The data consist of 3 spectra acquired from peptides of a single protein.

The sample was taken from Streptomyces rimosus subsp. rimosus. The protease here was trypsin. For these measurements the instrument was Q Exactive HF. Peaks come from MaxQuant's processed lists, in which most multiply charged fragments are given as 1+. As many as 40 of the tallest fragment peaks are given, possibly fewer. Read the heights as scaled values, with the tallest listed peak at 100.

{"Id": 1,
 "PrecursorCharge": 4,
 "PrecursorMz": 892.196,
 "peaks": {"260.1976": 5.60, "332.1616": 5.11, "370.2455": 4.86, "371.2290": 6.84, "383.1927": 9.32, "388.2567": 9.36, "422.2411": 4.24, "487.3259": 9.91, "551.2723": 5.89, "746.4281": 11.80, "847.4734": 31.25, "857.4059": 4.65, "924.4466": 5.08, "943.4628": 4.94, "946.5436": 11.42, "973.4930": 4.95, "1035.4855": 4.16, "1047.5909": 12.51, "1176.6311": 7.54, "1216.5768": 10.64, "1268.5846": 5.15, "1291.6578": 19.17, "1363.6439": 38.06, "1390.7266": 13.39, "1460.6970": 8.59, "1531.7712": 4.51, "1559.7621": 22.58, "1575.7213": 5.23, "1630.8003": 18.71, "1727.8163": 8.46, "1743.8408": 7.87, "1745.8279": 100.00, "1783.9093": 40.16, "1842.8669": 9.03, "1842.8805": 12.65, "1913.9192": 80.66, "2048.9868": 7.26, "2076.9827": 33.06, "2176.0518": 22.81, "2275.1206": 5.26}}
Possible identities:
1) LGHQDSVVHQDFPVADPAYVVDETVTC(cam)VVQIK - 99%
Fragment assignments:
- b16+, 1745.8279
- b18+, 1913.9192
- b12+, 1363.6439
- b19+, 2076.9827
- y7+, 847.4734
- b20+, 2176.0518
- b14+, 1559.7621
- y11+, 1291.6578
- b15+, 1630.8003
- y12+, 1390.7266
- b17+, 1842.8805
- y9+, 1047.5909
- y6+, 746.4281
- y8+, 946.5436
- b11+, 1216.5768
- y4+, 487.3259
- y3+, 388.2567
- int(PVAD), 383.1927
- b13+, 1460.6970
- b16-H2O+, 1727.8163
- y10+, 1176.6311
- a19+, 2048.9868
- y3-NH3+, 371.2290
- b10++, 551.2723
- y2+, 260.1976
- b21+, 2275.1206
- int(PAY), 332.1616
- b9+, 973.4930
- y3-H2O+, 370.2455
- a14+, 1531.7712

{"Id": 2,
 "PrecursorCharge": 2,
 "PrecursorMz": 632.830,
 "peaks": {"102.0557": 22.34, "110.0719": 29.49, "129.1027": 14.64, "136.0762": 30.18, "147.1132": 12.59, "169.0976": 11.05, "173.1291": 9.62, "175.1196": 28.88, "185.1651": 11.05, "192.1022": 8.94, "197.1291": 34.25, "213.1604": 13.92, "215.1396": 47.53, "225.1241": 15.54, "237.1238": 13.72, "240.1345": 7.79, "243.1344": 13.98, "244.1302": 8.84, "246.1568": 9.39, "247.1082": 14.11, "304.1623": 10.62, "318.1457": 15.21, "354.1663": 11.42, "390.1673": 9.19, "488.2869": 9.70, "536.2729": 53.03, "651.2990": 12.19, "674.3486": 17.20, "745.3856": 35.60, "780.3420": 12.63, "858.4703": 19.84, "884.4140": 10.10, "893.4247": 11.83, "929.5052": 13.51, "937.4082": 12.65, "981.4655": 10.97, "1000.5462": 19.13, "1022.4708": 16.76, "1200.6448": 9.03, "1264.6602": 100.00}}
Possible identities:
1) YTAALAADIEAR - 99%
Fragment assignments:
- p+, 1264.6602
- y7+, 745.3856
- immonium Y, 136.0762
- y1+, 175.1196
- immonium E, 102.0557
- y8+, 858.4703
- y10+, 1000.5462
- y6+, 674.3486
- b3-H2O+, 318.1457
- b2-H2O+, 247.1082
- a2+, 237.1238
- y9+, 929.5052
- y4+, 488.2869
- y2+, 246.1568
- int(TAA), 244.1302

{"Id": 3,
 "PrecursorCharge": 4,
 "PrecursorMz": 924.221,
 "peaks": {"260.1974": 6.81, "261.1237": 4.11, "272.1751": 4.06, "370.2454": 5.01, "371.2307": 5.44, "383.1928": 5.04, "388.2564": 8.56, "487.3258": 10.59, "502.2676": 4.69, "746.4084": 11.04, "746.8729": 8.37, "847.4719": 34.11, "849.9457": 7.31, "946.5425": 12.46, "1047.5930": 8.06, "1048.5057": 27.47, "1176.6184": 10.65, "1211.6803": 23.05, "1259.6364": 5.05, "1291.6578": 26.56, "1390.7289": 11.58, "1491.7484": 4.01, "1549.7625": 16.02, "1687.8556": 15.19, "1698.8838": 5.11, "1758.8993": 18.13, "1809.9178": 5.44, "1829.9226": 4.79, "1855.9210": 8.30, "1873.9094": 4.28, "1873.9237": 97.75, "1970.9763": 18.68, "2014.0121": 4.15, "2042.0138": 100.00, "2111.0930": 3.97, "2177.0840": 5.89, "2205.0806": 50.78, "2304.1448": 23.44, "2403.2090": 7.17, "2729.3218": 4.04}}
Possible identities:
1) KLGHQDSVVHQDFPVADPAYVVDETVTC(cam)VVQIK - 99%
Fragment assignments:
- b19+, 2042.0138
- b17+, 1873.9237
- b20+, 2205.0806
- y7+, 847.4719
- y11+, 1291.6578
- b21+, 2304.1448
- b18+, 1970.9763
- b16+, 1758.8993
- b15+, 1687.8556
- y8+, 946.5425
- y12+, 1390.7289
- y4+, 487.3258
- y3+, 388.2564
- b17-H2O+, 1855.9210
- y9+, 1047.5930
- b22+, 2403.2090
- y2+, 260.1974
- a20+, 2177.0840
- y3-NH3+, 371.2307
- b23++, 1259.6364
- int(PVAD), 383.1928
- y3-H2O+, 370.2454
- a19+, 2014.0121
- b13+, 1491.7484

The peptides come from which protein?
Leucine--tRNA ligase (leuS, A0ABY3Z6D1).

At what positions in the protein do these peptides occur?
YTAALAADIEAR (16-27), KLGHQDSVVHQDFPVADPAYVVDETVTCVVQIK (877-909), LGHQDSVVHQDFPVADPAYVVDETVTCVVQIK (878-909).

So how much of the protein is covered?
Coverage by residue: 45 of 962 (5%).